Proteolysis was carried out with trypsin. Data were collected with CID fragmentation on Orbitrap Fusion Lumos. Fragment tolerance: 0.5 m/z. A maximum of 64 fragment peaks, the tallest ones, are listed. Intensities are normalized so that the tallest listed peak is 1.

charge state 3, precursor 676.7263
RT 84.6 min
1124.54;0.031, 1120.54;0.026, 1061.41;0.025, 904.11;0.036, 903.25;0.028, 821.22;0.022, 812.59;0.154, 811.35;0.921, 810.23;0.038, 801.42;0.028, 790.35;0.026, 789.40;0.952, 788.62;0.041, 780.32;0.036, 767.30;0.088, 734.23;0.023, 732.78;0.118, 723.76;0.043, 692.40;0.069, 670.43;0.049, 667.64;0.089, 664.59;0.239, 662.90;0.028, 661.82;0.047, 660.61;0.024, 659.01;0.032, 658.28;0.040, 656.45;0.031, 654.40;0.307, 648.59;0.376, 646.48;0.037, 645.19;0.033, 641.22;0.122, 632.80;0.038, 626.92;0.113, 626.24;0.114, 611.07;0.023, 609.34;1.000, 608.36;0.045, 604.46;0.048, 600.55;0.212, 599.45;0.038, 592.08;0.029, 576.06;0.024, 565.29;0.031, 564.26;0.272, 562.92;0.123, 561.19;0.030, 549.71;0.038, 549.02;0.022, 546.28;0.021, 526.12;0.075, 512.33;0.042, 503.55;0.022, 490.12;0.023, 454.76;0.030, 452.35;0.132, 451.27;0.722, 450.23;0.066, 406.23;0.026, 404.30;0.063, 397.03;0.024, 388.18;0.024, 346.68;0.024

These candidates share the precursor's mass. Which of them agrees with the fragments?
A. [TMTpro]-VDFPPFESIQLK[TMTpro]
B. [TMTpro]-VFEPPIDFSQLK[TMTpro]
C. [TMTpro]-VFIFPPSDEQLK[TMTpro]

Choice C ([TMTpro]-VFIFPPSDEQLK[TMTpro]). Per candidate, the matched b and y ions number 6 for A, 7 for B and 12 for C.

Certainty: 0.99
What each peak is: b1+ 404.30, y1+ 451.27, y1+ isotope 452.35, y6++ 512.33, y2+ 564.26, y2+ isotope 565.29, y8-H2O++ 600.55, y8++ 609.34, b3+ 664.59, y3+ 692.40, b10++ 732.78, b11++ 789.40, b4+ 811.35, y7+ 1120.54